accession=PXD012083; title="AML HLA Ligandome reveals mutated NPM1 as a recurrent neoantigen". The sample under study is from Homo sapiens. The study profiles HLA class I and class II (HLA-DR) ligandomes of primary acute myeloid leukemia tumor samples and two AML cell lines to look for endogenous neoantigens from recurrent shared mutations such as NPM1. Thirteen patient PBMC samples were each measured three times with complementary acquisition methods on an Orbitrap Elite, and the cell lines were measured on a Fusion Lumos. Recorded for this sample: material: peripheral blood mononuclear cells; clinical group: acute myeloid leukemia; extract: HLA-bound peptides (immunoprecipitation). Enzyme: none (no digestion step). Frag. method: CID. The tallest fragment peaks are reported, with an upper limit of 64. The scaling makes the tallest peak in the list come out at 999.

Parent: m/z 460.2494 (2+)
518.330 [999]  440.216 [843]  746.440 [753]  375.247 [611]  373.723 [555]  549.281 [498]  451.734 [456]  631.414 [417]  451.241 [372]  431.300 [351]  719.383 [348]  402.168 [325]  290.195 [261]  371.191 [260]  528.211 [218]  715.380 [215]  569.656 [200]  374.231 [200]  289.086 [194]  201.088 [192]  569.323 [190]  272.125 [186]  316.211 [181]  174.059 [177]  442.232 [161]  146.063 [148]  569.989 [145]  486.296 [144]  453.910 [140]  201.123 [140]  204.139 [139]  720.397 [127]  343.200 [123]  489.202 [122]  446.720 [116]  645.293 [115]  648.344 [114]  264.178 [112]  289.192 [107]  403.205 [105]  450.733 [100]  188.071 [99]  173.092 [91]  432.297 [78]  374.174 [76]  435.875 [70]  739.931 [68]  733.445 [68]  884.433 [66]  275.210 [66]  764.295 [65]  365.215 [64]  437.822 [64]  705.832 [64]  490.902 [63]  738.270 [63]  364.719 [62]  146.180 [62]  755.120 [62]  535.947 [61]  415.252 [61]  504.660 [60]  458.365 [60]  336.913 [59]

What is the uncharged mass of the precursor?
918.484 Da, where the mass equals 2 times (m/z − 1.00728).

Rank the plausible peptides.
[+42.0106]-MDLSGVKK (high, 99%)

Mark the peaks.
518.330 is y5 | 746.440 is y7 | 373.723 is y7++ | 451.734 is prec-NH3++ | 631.414 is y6 | 451.241 is prec-H2O++ | 431.300 is y4 | 402.168 is b3 | 528.211 is b5-H2O | 289.086 is b2 | 316.211 is y6++ | 174.059 is b1 | 146.063 is a1 | 201.123 is LS internal | 489.202 is b4 | 645.293 is b6 | 374.174 is a3 | 275.210 is y2 | 365.215 is y7-NH3++ | 364.719 is y7-H2O++

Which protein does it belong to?
RNA-binding protein with serine-rich domain 1 (RNPS1, Q15287), residues 1 to 8.

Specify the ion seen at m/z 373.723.
Assignment for m/z 373.723: y7++, i.e. the last 7 residues (DLSGVKK), charge 2+.